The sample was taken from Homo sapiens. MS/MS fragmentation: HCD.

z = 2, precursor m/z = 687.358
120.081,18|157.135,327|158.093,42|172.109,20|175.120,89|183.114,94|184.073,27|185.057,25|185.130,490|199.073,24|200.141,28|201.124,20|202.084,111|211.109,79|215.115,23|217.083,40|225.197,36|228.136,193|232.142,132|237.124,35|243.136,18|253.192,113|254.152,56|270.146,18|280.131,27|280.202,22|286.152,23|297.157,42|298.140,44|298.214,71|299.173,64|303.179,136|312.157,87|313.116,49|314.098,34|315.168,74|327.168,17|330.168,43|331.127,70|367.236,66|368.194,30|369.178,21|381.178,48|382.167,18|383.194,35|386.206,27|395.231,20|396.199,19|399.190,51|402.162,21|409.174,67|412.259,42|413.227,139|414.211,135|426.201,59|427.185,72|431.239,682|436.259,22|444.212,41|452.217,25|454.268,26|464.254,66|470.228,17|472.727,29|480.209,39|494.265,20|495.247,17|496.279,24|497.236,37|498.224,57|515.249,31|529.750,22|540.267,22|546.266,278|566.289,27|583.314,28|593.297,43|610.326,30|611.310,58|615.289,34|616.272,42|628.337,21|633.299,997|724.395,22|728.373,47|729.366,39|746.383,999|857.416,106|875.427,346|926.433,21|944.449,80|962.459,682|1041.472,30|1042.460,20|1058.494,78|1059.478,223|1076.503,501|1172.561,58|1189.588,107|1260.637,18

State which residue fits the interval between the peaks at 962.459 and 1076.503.
Gap 114.044: asparagine (N), residue mass 114.043.

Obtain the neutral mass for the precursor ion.
Using (m/z − 1.00728) × 2, the mass is 1372.701 Da.

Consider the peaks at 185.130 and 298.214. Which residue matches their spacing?
Between the peaks lies a gap of 113.084, matching leucine or isoleucine (L/I), for which the residue mass is 113.084.

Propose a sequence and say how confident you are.
LALNSELSDQAGR
How sure: 99%

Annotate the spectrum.
175.120 is y1 +R, 232.142 is y2 +G, 303.179 is y3 +A, 431.239 is y4 +Q, 546.266 is y5 +D, 633.299 is y6 +S, 746.383 is y7 +L, 875.427 is y8 +E, 962.459 is y9 +S, 1076.503 is y10 +N, 1189.588 is y11 +L, 185.130 is b2 +LA, 298.214 is b3 +L, 412.259 is b4 +N, 628.337 is b6 +SE, 158.093 is y1-NH3, 215.115 is y2-NH3, 286.152 is y3-NH3, 413.227 is y4-H2O, 414.211 is y4-NH3, 615.289 is y6-H2O, 616.272 is y6-NH3, 728.373 is y7-H2O, 857.416 is y8-H2O, 944.449 is y9-H2O, 472.727 is y9-H2O++, 1058.494 is y10-H2O, 1059.478 is y10-NH3, 529.750 is y10-H2O++, 1172.561 is y11-NH3, 280.202 is b3-H2O, 395.231 is b4-NH3, 610.326 is b6-H2O, 611.310 is b6-NH3, 724.395 is b7-NH3, 157.135 is a2, 183.114 is internal LS-H2O, 184.073 is internal NS-H2O, 199.073 is internal SE-H2O, 200.141 is internal LN-CO, 201.124 is internal LS, 202.084 is internal NS, 217.083 is internal SE, 228.136 is internal LN, 243.136 is internal EL, 297.157 is internal LNS-H2O, 299.173 is internal ALN, 312.157 is internal SEL-H2O, 313.116 is internal NSE-H2O, 315.168 is internal LNS, 330.168 is internal SEL, 331.127 is internal NSE, 386.206 is internal ALNS, 402.162 is internal SDQA, 444.212 is internal LNSE

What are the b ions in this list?
b2, b3, b4 and b6.

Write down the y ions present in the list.
y1, y2, y3, y4, y5, y6, y7, y8, y9, y10 and y11.

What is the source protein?
Zinc transporter ZIP12 (SLC39A12, Q504Y0), residues 490 to 502.